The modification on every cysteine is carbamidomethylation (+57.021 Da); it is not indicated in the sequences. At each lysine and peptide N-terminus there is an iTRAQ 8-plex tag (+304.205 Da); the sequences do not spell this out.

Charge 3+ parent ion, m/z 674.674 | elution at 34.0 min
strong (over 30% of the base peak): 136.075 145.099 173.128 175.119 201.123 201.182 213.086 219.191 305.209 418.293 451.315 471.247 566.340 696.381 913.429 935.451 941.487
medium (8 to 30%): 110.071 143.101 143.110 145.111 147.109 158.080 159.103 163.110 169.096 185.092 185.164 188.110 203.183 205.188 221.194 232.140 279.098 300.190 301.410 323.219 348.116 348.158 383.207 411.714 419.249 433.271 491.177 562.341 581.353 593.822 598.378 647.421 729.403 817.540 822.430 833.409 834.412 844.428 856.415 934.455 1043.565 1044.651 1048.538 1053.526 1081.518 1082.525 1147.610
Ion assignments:
451.315,y1 +K
566.340,y2 +D
729.403,y3 +Y
844.428,y4 +D
941.487,y5 +P
471.247,y5²⁺
418.293,b1 +I
581.353,b2 +Y
696.381,b3 +D
856.415,b4 +C
913.429,b5 +G
1081.518,b7 +PA
1053.526,a7
491.177,internal-PDYD
136.075,imm Y
305.209,cleaved tag
1082.525,b7+i
Interpretation: IYDCGPAPDYDK, 99%
Theoretical neutral mass: 2021.0026 Da
Matched intensity: 41%
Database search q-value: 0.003
From protein: Glutathione S-transferase (C7M84_002351, A0A423TR82)
Order taken from the database: P6-A7

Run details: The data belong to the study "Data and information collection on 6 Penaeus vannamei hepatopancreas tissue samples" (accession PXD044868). Species of origin: Penaeus vannamei. The sample: material: hepatopancreas; treatment: white spot syndrome virus infection; time: 12 h post infection. Proteins were proteolysed with trypsin. Spectra from Q Exactive HF.